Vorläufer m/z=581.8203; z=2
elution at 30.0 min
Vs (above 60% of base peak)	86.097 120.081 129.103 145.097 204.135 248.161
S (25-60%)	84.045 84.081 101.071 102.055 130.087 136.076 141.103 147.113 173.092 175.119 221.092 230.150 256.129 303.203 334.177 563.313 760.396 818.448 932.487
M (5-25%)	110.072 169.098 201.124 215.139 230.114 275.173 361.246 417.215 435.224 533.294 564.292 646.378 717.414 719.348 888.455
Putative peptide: TATATALTE(cam)VK [tentative]
Measured neutral mass: 1161.626 Da
Peak annotations: imm K-17 84.081, imm L/I 86.097, y1-18 129.103, y1-17 130.087, a2 145.097, y1 147.113, b2 173.092, b3-18 256.129, y4 533.294, y5 646.378, y6 717.414

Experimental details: The origin of the sample is Streptomyces peucetius subsp. caesius. Digestion protease: trypsin. The spectra come from Q Exactive HF, and fragmentation was by HCD.